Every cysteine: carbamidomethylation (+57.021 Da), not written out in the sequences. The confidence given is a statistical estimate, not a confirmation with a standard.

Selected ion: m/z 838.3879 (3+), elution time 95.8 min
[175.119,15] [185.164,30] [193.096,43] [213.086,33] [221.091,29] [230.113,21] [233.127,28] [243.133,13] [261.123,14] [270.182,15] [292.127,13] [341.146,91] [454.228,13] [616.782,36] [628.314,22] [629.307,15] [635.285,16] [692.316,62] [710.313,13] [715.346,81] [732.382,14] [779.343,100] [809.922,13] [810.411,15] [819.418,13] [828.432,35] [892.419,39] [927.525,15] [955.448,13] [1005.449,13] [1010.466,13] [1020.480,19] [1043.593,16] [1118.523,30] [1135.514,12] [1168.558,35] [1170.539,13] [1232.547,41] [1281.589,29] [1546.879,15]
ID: LVGLEGYEEQYPDQLSGGM[Oxidation]QQR
Chance of being right: 0.90
Modified residues: oxidation on M19
Chemical formula: C107H165N29O39S
Monoisotopic mass: 2512.1540 Da
Explained intensity: 80%
Bonds covered: 11 of 21
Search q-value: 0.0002
Protein match: Quaternary amine transport ATP-binding protein (BATR1942_20135, A0ABM5M468)
Protein's organism: Bacillus atrophaeus
Precursor neutral mass: 2512.142 Da
Labelled peaks:
[175.119,15](y1+) [185.164,30](a2+) [193.096,43](int. GY-CO) [213.086,33](int. PD) [221.091,29](int. GY) [230.113,21](?) [233.127,28](int. YP-CO) [243.133,13](int. LE) [261.123,14](int. YP) [270.182,15](b3+) [292.127,13](int. QY) [341.146,91](int. PDQ) [454.228,13](int. PDQL) [616.782,36](y11++) [628.314,22](y6-CH4SO+) [629.307,15](?) [635.285,16](y5+) [692.316,62](y6+) [710.313,13](?) [715.346,81](y7-CH4SO+) [732.382,14](b7+) [779.343,100](y7+) [809.922,13](?) [810.411,15](?) [819.418,13](?) [828.432,35](?) [892.419,39](y8+) [927.525,15](?) [955.448,13](?) [1005.449,13](?) [1010.466,13](?) [1020.480,19](y9+) [1043.593,16](?) [1118.523,30](b10+) [1135.514,12](y10+) [1168.558,35](y11-CH4SO+) [1170.539,13](?) [1232.547,41](y11+) [1281.589,29](b11+) [1546.879,15](?)

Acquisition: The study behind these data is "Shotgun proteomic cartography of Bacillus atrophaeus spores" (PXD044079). Sample organism: Bacillus atrophaeus ATCC 9372. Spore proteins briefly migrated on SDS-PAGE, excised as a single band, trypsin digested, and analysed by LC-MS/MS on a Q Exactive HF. Sample conditions: strain: ATCC 9372; material: spores; extract: SDS-PAGE single band, trypsin digest. Proteolysis: trypsin. What were the spectra measured on? Q Exactive HF.